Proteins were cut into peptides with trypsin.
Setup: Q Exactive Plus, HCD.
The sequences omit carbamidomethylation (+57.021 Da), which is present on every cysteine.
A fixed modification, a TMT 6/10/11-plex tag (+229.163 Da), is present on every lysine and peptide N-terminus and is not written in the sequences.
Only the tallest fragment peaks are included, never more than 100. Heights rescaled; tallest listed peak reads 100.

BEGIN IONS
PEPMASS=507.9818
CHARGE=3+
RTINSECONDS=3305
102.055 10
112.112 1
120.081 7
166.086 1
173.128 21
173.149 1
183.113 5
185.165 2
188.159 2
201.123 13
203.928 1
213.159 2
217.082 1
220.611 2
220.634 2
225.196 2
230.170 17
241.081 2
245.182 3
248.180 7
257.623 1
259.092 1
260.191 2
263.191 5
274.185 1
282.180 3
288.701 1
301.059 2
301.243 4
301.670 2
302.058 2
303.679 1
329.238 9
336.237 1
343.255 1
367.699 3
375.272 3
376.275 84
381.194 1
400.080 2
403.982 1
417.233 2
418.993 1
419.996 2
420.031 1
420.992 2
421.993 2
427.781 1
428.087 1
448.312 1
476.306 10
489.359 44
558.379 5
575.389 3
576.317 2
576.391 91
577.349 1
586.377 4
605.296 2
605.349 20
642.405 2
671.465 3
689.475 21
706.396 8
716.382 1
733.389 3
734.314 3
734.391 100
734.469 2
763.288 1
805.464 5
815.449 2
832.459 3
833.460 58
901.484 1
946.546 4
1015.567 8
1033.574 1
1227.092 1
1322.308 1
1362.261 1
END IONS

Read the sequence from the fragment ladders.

Given a precursor m/z of 507.9818 and a charge of 3+, the neutral mass equals 1520.924 Da.

Reading from the C-terminal end, the y series starts at water plus a proton (19.018):
y1 376.275: +357.257 = K(+229.16)
y2 489.359: +113.084 = L/I
y3 576.391: +87.032 = S
y4 689.475: +113.084 = L/I
Difference between MH+ and the last y ion: 832.46 = a gap that this step does not resolve

b-ion series, N-terminus onward, starting at 1.007 (a proton):
b1 329.238: +328.231 = V with the terminal +229.16
b2 476.306: +147.068 = F
b3 605.349: +129.043 = E
b4 734.391: +129.042 = E
b5 833.460: +99.069 = V
b6 946.546: +113.086 = L/I
b7 1033.574: +87.028 = S
Last b -> MH+ - H2O (whole peptide): 470.35 = possibly K(+229.16) + L/I (order not shown)

With a calculated mass of 1520.922 Da, VFEEVLSLK is the matched peptide. These steps cannot tell L from I.

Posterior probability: 0.99
Explained peaks: y1 = 376.275; y2 = 489.359; y2^2+ = 245.182; y3 = 576.391; y3^2+ = 288.701; y4 = 689.475; b1 = 329.238; b2 = 476.306; b3 = 605.349; b4 = 734.391; b5 = 833.460; b6 = 946.546; b7 = 1033.574; y3-18 = 558.379; y4-18 = 671.465; y4-18^2+ = 336.237; b4-18 = 716.382; b5-18 = 815.449; b7-18 = 1015.567; a1 = 301.243; a2 = 448.312; a3 = 577.349; a4 = 706.396; a5 = 805.464; LS-28 internal = 173.128; LS-18 internal = 183.113; VL-28 internal = 185.165; LS internal = 201.123; VL internal = 213.159; EE-18 internal = 241.081; EE internal = 259.092; immonium E = 102.055; immonium F = 120.081; intact tag = 230.170